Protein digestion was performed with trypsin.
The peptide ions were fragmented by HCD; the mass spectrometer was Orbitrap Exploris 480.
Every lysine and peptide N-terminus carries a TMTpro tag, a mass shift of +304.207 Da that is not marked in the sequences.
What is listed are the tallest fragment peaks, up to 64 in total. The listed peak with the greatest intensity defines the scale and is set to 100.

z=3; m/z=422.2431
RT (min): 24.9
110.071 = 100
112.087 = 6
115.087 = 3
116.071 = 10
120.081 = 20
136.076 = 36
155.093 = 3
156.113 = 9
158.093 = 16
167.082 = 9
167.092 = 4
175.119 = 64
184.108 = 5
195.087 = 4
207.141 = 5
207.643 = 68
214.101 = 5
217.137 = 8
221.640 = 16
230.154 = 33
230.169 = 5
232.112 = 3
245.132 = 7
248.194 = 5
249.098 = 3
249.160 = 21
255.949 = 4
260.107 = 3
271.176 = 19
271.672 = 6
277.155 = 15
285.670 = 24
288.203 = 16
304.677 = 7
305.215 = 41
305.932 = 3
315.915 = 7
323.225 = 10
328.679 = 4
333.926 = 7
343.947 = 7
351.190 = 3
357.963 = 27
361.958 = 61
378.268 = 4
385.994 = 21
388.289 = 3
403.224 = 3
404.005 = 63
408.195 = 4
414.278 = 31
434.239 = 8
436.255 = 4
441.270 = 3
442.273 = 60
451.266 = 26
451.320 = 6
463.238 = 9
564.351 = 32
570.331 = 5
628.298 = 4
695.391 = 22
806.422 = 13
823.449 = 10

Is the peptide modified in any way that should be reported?
Modifications to report: none.

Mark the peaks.
110.071: immonium H; 112.087: immonium R-NH3; 136.076: immonium Y; 158.093: y1-NH3; 175.119: y1; 217.137: ML-CO internal; 221.640: b1(2+); 232.112: QM-CO internal; 245.132: ML internal; 260.107: QM internal; 271.176: y2-NH3; 277.155: b2-NH3(2+); 285.670: b2(2+); 288.203: y2; 305.215: cleaved tag; 351.190: b3(2+); 408.195: MLY internal; 414.278: a1; 434.239: y3-NH3; 442.273: b1; 451.266: y3; 564.351: y4; 570.331: b2; 695.391: y5; 806.422: y6-NH3; 823.449: y6

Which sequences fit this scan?
HQMLYLR
Match confidence: 0.99
Runners-up: -

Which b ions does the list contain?
b1, b2 and b3.

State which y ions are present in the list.
y1, y2, y3, y4, y5 and y6.

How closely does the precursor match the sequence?
Calculated m/z: 422.2434; error: -0.6 ppm.